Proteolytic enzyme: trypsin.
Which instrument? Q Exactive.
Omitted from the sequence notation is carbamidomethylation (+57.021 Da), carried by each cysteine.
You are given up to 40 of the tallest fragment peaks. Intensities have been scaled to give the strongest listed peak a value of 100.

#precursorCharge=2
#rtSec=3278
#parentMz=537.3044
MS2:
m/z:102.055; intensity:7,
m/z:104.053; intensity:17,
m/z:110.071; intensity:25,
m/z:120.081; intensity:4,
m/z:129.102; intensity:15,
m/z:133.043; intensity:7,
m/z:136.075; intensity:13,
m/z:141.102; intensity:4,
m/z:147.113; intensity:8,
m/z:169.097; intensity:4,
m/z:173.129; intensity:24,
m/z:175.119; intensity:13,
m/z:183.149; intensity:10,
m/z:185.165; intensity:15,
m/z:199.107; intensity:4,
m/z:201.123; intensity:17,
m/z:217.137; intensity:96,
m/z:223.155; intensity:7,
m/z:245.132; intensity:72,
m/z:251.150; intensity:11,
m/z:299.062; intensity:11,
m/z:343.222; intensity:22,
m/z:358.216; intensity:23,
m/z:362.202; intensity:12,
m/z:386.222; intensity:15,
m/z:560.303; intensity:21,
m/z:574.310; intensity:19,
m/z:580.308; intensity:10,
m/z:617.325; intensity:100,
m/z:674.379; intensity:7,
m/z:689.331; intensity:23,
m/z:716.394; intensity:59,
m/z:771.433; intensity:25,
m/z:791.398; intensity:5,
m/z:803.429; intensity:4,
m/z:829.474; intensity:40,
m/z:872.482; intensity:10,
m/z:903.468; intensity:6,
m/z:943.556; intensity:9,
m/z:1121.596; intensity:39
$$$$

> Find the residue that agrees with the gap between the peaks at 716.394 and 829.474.
Measured gap 113.080 versus residue mass 113.084: a match to leucine or isoleucine (L/I).

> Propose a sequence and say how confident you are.
MLLVGPTGTGK, high, 99%

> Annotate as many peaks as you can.
147.113 = y1, 362.202 = y4, 560.303 = y6, 617.325 = y7, 716.394 = y8, 829.474 = y9, 245.132 = b2, 358.216 = b3, 129.102 = y1-18, 217.137 = a2, 199.107 = PT internal, 104.053 = imm M
Likely interfering peptide: HLTVEQTIDYHVR (3+, m/z 537.61): 175.119 = y1, 251.150 = b2, 574.310 = y4, 580.308 = b5, 689.331 = y5, 903.468 = y7